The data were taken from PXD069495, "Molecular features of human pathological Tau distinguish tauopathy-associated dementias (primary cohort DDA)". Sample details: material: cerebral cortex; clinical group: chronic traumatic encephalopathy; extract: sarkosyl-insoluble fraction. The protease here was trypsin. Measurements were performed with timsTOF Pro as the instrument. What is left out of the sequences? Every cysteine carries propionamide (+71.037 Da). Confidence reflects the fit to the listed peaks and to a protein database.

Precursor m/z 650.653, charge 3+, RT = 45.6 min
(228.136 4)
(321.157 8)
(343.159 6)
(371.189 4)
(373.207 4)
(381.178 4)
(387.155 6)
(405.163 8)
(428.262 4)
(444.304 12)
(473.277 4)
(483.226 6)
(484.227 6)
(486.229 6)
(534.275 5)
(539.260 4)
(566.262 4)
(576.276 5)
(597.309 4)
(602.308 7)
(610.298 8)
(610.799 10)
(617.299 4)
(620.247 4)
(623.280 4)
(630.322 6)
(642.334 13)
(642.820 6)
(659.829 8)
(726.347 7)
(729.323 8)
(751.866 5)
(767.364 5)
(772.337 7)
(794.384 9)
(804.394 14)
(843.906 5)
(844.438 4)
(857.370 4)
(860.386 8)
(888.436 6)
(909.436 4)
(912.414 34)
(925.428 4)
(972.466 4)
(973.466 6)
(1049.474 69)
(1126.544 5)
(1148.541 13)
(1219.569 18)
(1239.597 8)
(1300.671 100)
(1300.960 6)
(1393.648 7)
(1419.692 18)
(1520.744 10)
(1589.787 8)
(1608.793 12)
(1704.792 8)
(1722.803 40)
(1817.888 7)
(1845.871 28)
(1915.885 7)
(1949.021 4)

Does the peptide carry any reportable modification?
No, nothing to report.

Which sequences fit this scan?
NLDSTTVAVHGEEIYCK (99%)

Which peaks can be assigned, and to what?
y(8) = 1049.474 | y(15) = 1722.803 | y(7) = 912.414 | y(10) = 1219.569 | y(12) = 1419.692 | y(14)++ = 804.394 | y(9) = 1148.541 | y(10)++ M+1 = 610.799 | y(13) = 1520.744 | y(14)-H2O = 1589.787 | y(2) = 321.157 | y(15)-H2O = 1704.792 | internal DSTT = 405.163 | y(11)++ = 659.829 | y(10)++ = 610.298 | y(5) = 726.347 | y(16)-H2O = 1817.888 | y(3) = 484.227 | b(3) = 343.159 | y(13)-H2O++ = 751.866 | b(11)-H2O++ = 539.260 | internal TTVA = 373.207 | y(4) = 597.309 | b(2) = 228.136 | y(16)-H2O++ = 909.436 | y(9)-NH3++ = 566.262